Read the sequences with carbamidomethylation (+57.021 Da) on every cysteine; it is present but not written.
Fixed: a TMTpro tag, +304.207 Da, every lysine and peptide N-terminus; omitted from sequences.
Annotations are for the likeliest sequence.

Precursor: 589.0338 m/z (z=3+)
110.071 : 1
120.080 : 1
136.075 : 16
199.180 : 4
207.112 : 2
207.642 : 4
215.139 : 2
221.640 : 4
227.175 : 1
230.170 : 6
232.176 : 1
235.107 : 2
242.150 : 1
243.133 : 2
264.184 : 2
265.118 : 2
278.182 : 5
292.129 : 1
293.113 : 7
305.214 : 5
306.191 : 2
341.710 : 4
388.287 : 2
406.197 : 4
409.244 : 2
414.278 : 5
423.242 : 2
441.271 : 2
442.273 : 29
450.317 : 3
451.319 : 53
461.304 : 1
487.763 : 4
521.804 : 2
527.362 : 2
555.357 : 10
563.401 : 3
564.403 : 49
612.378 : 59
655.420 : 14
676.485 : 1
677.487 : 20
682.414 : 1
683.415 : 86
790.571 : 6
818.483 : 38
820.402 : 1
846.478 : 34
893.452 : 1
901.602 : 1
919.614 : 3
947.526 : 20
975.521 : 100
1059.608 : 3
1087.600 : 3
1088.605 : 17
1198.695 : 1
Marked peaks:
451.319 y1
564.403 y2
677.487 y3
790.571 y4
919.614 y5
442.273 b1
221.640 b1++
555.357 b2
278.182 b2++
612.378 b3
683.415 b4
846.478 b5
975.521 b6
1088.605 b7
901.602 y5-H2O
414.278 a1
527.362 a2
655.420 a4
818.483 a5
947.526 a6
199.180 LL-CO internal
207.112 AY-CO internal
215.139 EL-CO internal
227.175 LL internal
235.107 AY internal
242.150 LGA internal
243.133 EL internal
265.118 YE-CO internal
292.129 GAY internal
293.113 YE internal
406.197 YEL internal
110.071 immonium H
136.075 immonium Y
305.214 whole tag
Hits: {"HLGAYELLLK": "very strong"}
Modified residues: only the fixed ones; Chemical formula: C71[13C]14H139N15[15N]4O20; Precursor error: +0.0 ppm; Bonds covered: 9 of 9; Source protein: Inter-alpha-trypsin inhibitor heavy chain H4 (ITIH4, Q3T052); Position in protein: 154-163

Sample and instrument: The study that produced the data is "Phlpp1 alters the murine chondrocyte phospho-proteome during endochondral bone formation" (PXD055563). Organism(s): Mus musculus. Sample details: material: chondrocytes; extract: total protein (unenriched); fraction: 04. The proteins underwent trypsin digestion. The mass spectrometer was Orbitrap Fusion Lumos.